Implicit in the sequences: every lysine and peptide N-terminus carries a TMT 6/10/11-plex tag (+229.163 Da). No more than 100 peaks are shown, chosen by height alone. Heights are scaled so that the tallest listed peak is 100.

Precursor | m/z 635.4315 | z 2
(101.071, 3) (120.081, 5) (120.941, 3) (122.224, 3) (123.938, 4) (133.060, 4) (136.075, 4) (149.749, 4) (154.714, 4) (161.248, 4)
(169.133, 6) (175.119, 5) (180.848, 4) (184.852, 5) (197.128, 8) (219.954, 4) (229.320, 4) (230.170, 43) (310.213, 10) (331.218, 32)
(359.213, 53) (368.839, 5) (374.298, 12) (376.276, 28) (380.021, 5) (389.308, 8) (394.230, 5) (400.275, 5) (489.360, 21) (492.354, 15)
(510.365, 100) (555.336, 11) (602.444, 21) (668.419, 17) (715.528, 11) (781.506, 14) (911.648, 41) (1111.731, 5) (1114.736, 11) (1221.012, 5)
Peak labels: [(359.21, "b_1"), (230.17, "whole tag"), (911.65, "y_6"), (331.22, "a_1"), (376.28, "y_1"), (489.36, "y_2"), (602.44, "y_3"), (668.42, "b_4"), (781.51, "b_5"), (555.34, "b_3"), (715.53, "y_4"), (310.21, "internal PVL"), (197.13, "internal PV"), (169.13, "internal PV-28")]
Rank 1: EPVLILK
Probability: 99%
Modifications: only the fixed ones
Bond coverage: 5 of 6
Neutral mass: 1268.848 Da

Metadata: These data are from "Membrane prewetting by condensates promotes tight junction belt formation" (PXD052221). In terms of species, the sample is from Canis lupus familiaris. Time-resolved APEX2 proximity proteomics of ZO-1 in MDCK-II cells after a calcium switch, to follow how tight junction composition changes during belt assembly. Samples are compared with the calcium-depleted state (time zero) using TMT10plex labelling. The enzyme used for digestion was trypsin. The spectra were recorded on Orbitrap Fusion Lumos.